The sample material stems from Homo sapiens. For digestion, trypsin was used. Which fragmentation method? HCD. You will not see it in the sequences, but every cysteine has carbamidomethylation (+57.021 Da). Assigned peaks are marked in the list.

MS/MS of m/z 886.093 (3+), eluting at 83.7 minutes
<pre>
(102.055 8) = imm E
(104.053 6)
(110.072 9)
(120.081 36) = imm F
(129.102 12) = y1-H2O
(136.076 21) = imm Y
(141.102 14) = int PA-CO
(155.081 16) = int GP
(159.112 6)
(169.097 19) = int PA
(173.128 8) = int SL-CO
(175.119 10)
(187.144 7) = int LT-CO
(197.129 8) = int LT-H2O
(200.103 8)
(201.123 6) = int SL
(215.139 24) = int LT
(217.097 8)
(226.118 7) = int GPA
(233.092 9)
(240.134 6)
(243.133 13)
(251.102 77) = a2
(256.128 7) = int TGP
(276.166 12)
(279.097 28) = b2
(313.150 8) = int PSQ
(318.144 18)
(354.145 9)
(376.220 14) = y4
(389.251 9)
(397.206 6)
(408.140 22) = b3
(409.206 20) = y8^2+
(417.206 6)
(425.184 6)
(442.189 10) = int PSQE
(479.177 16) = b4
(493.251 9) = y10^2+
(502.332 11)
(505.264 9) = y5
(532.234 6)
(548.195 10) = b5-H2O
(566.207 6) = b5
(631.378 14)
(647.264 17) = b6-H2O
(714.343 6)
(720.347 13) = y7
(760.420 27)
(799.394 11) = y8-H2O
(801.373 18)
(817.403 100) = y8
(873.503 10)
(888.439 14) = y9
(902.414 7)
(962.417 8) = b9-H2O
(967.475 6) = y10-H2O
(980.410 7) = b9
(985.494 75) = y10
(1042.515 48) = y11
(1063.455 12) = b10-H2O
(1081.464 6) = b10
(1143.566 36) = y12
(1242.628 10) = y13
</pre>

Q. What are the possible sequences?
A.
- N[+0.9840]YEASVDSLTFSVVTGPAPSQEAGTK [99%]

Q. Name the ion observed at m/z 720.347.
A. m/z 720.347 = y7; the last 7 residues (SQEAGTK), charge 1+.

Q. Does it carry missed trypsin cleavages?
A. None.

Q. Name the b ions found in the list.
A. b2, b3, b4, b5, b9 and b10.

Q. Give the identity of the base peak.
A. The peak at m/z 817.403 comes from y8, that is, the last 8 residues (PSQEAGTK), charge 1+.